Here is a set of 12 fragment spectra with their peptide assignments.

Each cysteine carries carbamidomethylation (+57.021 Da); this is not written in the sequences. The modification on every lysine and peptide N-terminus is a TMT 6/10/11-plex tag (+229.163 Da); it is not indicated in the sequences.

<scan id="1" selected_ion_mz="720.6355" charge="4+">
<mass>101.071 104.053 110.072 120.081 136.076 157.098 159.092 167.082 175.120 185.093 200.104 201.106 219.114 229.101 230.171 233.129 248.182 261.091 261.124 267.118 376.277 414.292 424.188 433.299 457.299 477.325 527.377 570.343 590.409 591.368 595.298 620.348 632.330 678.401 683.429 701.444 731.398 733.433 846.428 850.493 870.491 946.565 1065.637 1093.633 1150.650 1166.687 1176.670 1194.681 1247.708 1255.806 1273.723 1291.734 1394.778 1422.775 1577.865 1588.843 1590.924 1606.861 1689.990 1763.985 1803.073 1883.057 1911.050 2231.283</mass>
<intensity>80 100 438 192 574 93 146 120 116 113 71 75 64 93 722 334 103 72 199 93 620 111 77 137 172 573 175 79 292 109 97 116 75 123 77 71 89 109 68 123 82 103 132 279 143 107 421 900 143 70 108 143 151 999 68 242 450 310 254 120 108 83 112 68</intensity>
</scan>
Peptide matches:
1. KEETFTPMPSPYYMELTK (secure)
Bond coverage: 10 of 17; Organism: Homo sapiens; Observed mass: 2878.513 Da
Fragment ions:
- y1+, 376.277
- y2+, 477.325
- y3+, 590.409
- y5+, 850.493
- b4+, 946.565
- b5+, 1093.633
- b6+, 1194.681
- b7+, 1291.734
- b8+, 1422.775
- b10+, 1606.861
- y4-H2O+, 701.444
- b6-H2O+, 1176.670
- b7-H2O+, 1273.723
- b10-H2O+, 1588.843
- a5+, 1065.637
- a6+, 1166.687
- a8+, 1394.778
- internal-PS-CO, 157.098
- internal-PS-H2O, 167.082
- internal-PS, 185.093
- internal-PM-CO, 201.106
- internal-PM, 229.101
- internal-PY-CO, 233.129
- internal-ME, 261.091
- internal-PY, 261.124
- internal-PYY, 424.188
- Imm-M, 104.053
- Imm-F, 120.081
- Imm-Y, 136.076
- intact tag, 230.171

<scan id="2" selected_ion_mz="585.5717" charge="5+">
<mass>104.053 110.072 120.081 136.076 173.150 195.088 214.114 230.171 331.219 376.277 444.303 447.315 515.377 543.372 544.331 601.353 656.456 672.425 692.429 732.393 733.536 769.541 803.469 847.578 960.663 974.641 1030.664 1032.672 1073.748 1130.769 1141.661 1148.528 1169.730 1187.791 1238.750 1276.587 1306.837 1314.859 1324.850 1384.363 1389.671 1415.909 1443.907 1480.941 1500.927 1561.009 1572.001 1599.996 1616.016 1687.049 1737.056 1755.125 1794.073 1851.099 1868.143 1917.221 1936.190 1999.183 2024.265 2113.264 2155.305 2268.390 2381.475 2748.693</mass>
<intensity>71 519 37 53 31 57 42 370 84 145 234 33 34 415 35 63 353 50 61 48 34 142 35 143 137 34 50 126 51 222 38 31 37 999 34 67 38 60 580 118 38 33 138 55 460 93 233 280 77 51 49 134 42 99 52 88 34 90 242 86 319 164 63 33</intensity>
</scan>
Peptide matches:
1. TLVLLMGKEGVHGGLINKK (secure)
Bond coverage: 17 of 18; Organism: Homo sapiens; Observed mass: 2922.822 Da
Fragment ions:
- y1+, 376.277
- y2+, 733.536
- y3+, 847.578
- y4+, 960.663
- y5+, 1073.748
- y6+, 1130.769
- y7+, 1187.791
- y8+, 1324.850
- y10+, 1480.941
- y13+, 2024.265
- y14+, 2155.305
- y15+, 2268.390
- y16+, 2381.475
- b1+, 331.219
- b2+, 444.303
- b3+, 543.372
- b4+, 656.456
- b5+, 769.541
- b8+, 1314.859
- b9+, 1443.907
- b10+, 1500.927
- b11+, 1599.996
- b12+, 1737.056
- b13+, 1794.073
- b14+, 1851.099
- a3+, 515.377
- a9+, 1415.909
- a11+, 1572.001
- internal-HG, 195.088
- internal-GKE, 544.331
- internal-GKEG, 601.353
- Imm-M, 104.053
- Imm-H, 110.072
- intact tag, 230.171

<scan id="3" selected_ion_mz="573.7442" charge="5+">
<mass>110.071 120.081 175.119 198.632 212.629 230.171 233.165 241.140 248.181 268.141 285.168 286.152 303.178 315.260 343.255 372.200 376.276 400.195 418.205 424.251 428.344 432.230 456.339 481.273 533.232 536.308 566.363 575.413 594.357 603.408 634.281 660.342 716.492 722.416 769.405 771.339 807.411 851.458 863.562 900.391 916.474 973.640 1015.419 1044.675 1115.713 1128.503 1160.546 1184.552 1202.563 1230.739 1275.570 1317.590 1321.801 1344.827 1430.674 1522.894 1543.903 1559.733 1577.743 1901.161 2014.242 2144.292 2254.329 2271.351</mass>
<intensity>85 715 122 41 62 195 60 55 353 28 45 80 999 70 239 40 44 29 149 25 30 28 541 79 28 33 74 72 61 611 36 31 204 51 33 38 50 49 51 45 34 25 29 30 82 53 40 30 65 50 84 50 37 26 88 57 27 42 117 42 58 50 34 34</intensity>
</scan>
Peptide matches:
1. GHGLQELKAELDAAVLKATGR (probable)
Bond coverage: 12 of 20; Organism: Homo sapiens; Observed mass: 2863.685 Da
Fragment ions:
- y1+, 175.119
- y7+, 973.640
- y8+, 1044.675
- y9+, 1115.713
- y10+, 1230.739
- y13+, 1543.903
- y14+, 1901.161
- y15+, 2014.242
- y17+, 2271.351
- b2+, 424.251
- b2++, 212.629
- b3+, 481.273
- b3++, 241.140
- b4+, 594.357
- b5+, 722.416
- b6+, 851.458
- b8+, 1321.801
- y17-NH3+, 2254.329
- a4+, 566.363
- Imm-H, 110.071
- intact tag, 230.171

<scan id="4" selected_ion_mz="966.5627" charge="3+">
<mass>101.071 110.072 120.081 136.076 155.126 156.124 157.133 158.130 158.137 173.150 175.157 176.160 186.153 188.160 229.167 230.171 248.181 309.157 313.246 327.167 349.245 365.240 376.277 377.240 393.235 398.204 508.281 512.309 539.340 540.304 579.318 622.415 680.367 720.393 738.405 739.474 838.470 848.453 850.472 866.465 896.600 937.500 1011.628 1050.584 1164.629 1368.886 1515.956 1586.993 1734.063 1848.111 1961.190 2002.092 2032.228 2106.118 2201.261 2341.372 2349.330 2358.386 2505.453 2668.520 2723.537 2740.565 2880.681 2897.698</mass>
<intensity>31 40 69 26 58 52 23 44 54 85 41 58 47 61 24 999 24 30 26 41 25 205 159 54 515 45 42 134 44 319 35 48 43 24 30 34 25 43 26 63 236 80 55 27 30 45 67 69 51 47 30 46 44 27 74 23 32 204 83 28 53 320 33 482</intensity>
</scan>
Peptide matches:
1. YFPTQALNFAFKDKYK (secure)
Bond coverage: 14 of 15; Observed mass: 2896.666 Da
Fragment ions:
- y1+, 376.277
- y2+, 539.340
- y3+, 896.600
- y4+, 1011.628
- y5+, 1368.886
- y6+, 1515.956
- y7+, 1586.993
- y8+, 1734.063
- y9+, 1848.111
- y10+, 1961.190
- y11+, 2032.228
- y14+, 2358.386
- y15+, 2505.453
- b1+, 393.235
- b2+, 540.304
- b4+, 738.405
- b5+, 866.465
- b6+, 937.500
- b7+, 1050.584
- b8+, 1164.629
- b13+, 2002.092
- b4-H2O+, 720.393
- b5-H2O+, 848.453
- a1+, 365.240
- a2+, 512.309
- a5+, 838.470
- parent+, 2897.698
- internal-PTQ-H2O, 309.157
- internal-PTQ, 327.167
- internal-PTQA, 398.204
- Imm-Q, 101.071
- Imm-F, 120.081
- Imm-Y, 136.076
- intact tag, 230.171

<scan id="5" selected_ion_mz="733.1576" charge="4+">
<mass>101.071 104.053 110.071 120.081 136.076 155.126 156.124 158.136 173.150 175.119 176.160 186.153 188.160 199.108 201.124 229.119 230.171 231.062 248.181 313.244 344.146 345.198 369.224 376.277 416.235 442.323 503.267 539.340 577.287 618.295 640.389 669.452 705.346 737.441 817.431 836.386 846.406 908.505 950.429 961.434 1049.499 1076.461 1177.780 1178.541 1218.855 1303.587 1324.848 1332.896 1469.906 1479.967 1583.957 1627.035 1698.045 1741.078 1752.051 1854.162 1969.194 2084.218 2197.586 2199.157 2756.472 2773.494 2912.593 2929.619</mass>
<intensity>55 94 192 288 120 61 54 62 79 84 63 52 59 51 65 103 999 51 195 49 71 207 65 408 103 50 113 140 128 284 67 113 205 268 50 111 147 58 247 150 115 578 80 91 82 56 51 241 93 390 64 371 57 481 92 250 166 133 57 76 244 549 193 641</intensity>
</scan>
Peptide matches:
1. DASDDLDDLNFFNQKKK (secure)
Bond coverage: 13 of 16; Organism: Homo sapiens; Observed mass: 2928.601 Da
Fragment ions:
- y1+, 376.277
- y4+, 1218.855
- y5+, 1332.896
- y6+, 1479.967
- y7+, 1627.035
- y8+, 1741.078
- y9+, 1854.162
- y10+, 1969.194
- y11+, 2084.218
- b1+, 345.198
- b2+, 416.235
- b3+, 503.267
- b4+, 618.295
- b6+, 846.406
- b7+, 961.434
- b8+, 1076.461
- b10+, 1303.587
- parent+, 2929.619
- internal-DL-CO, 201.124
- internal-DL, 229.119
- internal-DD, 231.062
- internal-DDL, 344.146
- Imm-Q, 101.071
- Imm-F, 120.081
- intact tag, 230.171

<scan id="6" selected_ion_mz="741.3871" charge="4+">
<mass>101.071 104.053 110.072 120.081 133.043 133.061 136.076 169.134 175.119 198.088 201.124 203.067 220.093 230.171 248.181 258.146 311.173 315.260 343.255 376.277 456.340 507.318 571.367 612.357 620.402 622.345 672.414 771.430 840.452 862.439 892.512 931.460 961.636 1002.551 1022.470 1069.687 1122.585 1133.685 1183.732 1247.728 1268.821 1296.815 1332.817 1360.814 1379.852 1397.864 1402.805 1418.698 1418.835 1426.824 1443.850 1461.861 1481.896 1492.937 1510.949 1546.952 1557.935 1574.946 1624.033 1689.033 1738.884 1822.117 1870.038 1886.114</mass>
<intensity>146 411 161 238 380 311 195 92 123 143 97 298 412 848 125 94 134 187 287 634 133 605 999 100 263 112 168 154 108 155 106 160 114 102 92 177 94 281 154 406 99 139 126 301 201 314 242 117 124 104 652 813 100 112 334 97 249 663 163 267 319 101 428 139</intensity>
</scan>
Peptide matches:
1. ILDMCCAPGGKTSYMAQLMK (probable)
Bond coverage: 9 of 19; Organism: Homo sapiens; Observed mass: 2961.519 Da
Fragment ions:
- y1+, 376.277
- y2+, 507.318
- y3+, 620.402
- y13+, 1870.038
- b1+, 343.255
- b2+, 456.340
- b3+, 571.367
- b5+, 862.439
- b6+, 1022.470
- a1+, 315.260
- Imm-Q, 101.071
- Imm-M, 104.053
- Imm-C(cam), 133.043
- Imm-Y, 136.076
- intact tag, 230.171

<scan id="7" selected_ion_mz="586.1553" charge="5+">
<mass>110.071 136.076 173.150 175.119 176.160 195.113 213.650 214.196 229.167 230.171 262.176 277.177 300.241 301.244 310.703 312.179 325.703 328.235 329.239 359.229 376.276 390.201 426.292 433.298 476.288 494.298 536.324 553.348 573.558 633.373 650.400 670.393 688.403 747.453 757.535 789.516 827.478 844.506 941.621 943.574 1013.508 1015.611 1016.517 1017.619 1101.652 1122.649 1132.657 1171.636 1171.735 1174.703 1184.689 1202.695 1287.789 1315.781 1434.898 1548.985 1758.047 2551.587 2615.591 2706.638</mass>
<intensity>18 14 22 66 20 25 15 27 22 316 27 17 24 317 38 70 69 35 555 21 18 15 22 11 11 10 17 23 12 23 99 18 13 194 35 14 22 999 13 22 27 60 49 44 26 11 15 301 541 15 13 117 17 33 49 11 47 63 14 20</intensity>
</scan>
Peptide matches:
1. GLKPSCTIIPLM(+15.99)KKDHR (probable)
Bond coverage: 7 of 16; Organism: Homo sapiens; Observed mass: 2925.740 Da
Fragment ions:
- y1+, 175.119
- y2+, 312.179
- b3+, 757.535
- b5+, 941.621
- b6+, 1101.652
- b7+, 1202.695
- b8+, 1315.781
- b15+, 2615.591
- y8-CH4SO+, 1434.898
- b7-H2O+, 1184.689
- b15-CH4SO+, 2551.587
- a7+, 1174.703
- a8+, 1287.789
- Imm-H, 110.071
- intact tag, 230.171

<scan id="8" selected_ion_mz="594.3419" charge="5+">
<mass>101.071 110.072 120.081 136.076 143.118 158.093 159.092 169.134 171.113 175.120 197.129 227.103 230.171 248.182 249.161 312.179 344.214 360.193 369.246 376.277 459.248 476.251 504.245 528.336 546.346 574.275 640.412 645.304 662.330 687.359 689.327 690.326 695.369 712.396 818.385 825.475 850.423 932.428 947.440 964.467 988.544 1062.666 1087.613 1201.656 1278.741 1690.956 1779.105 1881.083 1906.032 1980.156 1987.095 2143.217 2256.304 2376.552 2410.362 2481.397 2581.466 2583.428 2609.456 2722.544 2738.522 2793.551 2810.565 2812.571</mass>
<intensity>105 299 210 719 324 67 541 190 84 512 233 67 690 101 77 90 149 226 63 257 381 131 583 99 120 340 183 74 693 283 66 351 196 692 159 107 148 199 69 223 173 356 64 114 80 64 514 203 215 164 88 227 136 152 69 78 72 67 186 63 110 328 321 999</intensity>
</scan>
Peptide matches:
1. RPNDIYVNMKTDFKAQLAR (secure)
Bond coverage: 12 of 18; Organism: Homo sapiens; Observed mass: 2966.673 Da
Fragment ions:
- y1+, 175.120
- y7+, 1062.666
- y9+, 1278.741
- y12+, 1881.083
- y13+, 1980.156
- y14+, 2143.217
- y15+, 2256.304
- b4+, 712.396
- b5+, 825.475
- b6+, 988.544
- b7+, 1087.613
- b8+, 1201.656
- b12+, 1906.032
- b14+, 2410.362
- b15+, 2481.397
- b16+, 2609.456
- b17+, 2722.544
- y1-NH3+, 158.093
- b4-NH3+, 695.369
- a16+, 2581.466
- Imm-Q, 101.071
- Imm-F, 120.081
- Imm-Y, 136.076
- intact tag, 230.171

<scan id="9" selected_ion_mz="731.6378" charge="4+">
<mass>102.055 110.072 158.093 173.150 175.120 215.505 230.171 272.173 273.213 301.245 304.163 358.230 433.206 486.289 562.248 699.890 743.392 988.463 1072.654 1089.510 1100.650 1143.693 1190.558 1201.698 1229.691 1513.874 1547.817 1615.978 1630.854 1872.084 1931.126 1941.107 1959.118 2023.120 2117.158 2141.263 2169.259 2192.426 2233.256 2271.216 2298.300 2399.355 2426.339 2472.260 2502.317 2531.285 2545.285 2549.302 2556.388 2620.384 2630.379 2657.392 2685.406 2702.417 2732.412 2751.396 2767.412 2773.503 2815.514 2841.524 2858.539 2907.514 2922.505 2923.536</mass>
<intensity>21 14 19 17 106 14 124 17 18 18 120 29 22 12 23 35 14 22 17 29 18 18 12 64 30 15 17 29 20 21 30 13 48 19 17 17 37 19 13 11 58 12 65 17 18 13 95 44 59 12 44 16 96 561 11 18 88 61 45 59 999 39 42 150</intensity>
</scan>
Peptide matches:
1. QQQEKEM(+15.99)KTTSPLEEEER (secure)
Bond coverage: 15 of 17; Organism: Homo sapiens; Observed mass: 2922.522 Da
Fragment ions:
- y1+, 175.120
- y2+, 304.163
- y3+, 433.206
- y4+, 562.248
- y8+, 988.463
- y9+, 1089.510
- y10+, 1190.558
- y11+, 1547.817
- b1+, 358.230
- b2+, 486.289
- b4+, 743.392
- b5+, 1100.650
- b6+, 1229.691
- b11+, 2023.120
- b13+, 2233.256
- b16+, 2620.384
- y1-NH3+, 158.093
- y12-CH4SO+, 1630.854
- y14-CH4SO+, 2117.158
- y17-CH4SO+, 2502.317
- y17-NH3+, 2549.302
- b10-CH4SO+, 1872.084
- b11-CH4SO+, 1959.118
- b13-CH4SO+, 2169.259
- b14-CH4SO+, 2298.300
- b16-CH4SO+, 2556.388
- b17-NH3+, 2732.412
- a5+, 1072.654
- a6+, 1201.698
- parent+, 2923.536
- Imm-E, 102.055
- intact tag, 230.171

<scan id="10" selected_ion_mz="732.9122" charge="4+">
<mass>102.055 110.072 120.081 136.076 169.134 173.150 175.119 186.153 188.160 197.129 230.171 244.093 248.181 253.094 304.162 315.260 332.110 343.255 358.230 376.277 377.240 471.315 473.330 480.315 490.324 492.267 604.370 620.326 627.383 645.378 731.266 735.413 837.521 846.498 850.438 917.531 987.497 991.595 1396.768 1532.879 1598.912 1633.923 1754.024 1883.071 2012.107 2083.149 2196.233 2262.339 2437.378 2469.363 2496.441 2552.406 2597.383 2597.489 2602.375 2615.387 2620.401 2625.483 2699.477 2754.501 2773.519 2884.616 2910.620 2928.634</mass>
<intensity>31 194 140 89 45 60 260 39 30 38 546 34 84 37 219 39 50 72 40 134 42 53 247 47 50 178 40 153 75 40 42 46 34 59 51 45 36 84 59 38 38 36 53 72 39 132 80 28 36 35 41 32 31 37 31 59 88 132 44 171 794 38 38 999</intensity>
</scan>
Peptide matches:
1. FDQLLAEEKTISAKYAEER (secure)
Bond coverage: 14 of 18; Organism: Homo sapiens; Observed mass: 2927.620 Da
Fragment ions:
- y1+, 175.119
- y2+, 304.162
- y10+, 1396.768
- y11+, 1754.024
- y12+, 1883.071
- y13+, 2012.107
- y14+, 2083.149
- y15+, 2196.233
- y17+, 2437.378
- y18+, 2552.406
- b1+, 377.240
- b2+, 492.267
- b3+, 620.326
- b5+, 846.498
- b6+, 917.531
- b9+, 1532.879
- b10+, 1633.923
- b14+, 2262.339
- b16+, 2496.441
- b17+, 2625.483
- a17+, 2597.489
- parent+, 2928.634
- Imm-E, 102.055
- Imm-F, 120.081
- Imm-Y, 136.076
- intact tag, 230.171

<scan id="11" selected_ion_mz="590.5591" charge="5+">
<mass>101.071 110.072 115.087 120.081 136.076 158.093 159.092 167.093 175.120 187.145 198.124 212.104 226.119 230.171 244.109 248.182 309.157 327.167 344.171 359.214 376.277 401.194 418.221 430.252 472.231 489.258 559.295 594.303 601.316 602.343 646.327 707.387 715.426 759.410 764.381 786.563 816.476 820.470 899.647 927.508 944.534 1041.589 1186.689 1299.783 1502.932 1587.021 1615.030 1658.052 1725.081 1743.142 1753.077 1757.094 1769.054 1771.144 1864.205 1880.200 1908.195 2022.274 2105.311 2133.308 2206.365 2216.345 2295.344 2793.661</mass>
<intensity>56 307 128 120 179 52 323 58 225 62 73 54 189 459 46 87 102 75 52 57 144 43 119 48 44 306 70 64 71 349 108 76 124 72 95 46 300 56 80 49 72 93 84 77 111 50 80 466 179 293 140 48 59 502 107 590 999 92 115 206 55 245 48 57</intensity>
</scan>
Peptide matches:
1. EAESLIAKKIHPQTIIAGWR (secure)
Bond coverage: 15 of 19; Organism: Homo sapiens; Observed mass: 2947.759 Da
Fragment ions:
- y1+, 175.120
- y3+, 418.221
- y4+, 489.258
- y5+, 602.343
- y6+, 715.426
- y7+, 816.476
- y8+, 944.534
- y9+, 1041.589
- b1+, 359.214
- b2+, 430.252
- b3+, 559.295
- b4+, 646.327
- b5+, 759.410
- b9+, 1658.052
- b10+, 1771.144
- b11+, 1908.195
- b13+, 2133.308
- y1-NH3+, 158.093
- y2-NH3+, 344.171
- y3-NH3+, 401.194
- y4-NH3+, 472.231
- y8-NH3+, 927.508
- b14-H2O+, 2216.345
- a10+, 1743.142
- a11+, 1880.200
- a13+, 2105.311
- internal-PQ-CO, 198.124
- internal-PQ, 226.119
- internal-GW, 244.109
- internal-PQT-H2O, 309.157
- internal-PQT, 327.167
- internal-AKK, 786.563
- internal-IAKK, 899.647
- Imm-Q, 101.071
- Imm-H, 110.072
- Imm-W, 159.092
- intact tag, 230.171

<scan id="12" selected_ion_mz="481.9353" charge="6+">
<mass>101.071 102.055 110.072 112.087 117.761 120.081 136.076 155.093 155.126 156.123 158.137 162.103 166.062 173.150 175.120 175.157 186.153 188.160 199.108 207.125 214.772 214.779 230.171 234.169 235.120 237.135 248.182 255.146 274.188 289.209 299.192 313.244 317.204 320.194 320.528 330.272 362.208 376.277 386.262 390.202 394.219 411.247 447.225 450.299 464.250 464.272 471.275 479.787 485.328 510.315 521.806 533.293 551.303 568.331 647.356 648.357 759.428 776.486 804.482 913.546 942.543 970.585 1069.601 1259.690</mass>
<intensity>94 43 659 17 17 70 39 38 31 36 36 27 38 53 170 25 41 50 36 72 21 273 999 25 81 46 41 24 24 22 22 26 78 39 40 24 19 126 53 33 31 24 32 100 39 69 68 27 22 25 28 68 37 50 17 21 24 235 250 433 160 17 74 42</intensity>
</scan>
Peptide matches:
1. SFSQPEAGGSHHKVSVSPVVHVR (probable)
Bond coverage: 7 of 22; Organism: Homo sapiens; Observed mass: 2885.568 Da
Fragment ions:
- y1+, 175.120
- y2+, 274.188
- y3+, 411.247
- y4+, 510.315
- b1+, 317.204
- b2+, 464.272
- b3+, 551.303
- y3-NH3+, 394.219
- b3-H2O+, 533.293
- a1+, 289.209
- Imm-Q, 101.071
- Imm-E, 102.055
- Imm-H, 110.072
- Imm-R-NH3, 112.087
- Imm-F, 120.081
- intact tag, 230.171

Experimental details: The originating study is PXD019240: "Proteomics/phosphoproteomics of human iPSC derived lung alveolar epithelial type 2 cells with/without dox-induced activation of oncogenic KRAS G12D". Sample species: Homo sapiens. Proteins were subjected to digestion with trypsin. Data were collected on Q Exactive HF-X. Multiply charged fragments may be listed at their singly charged m/z, since the data were charge-deconvoluted.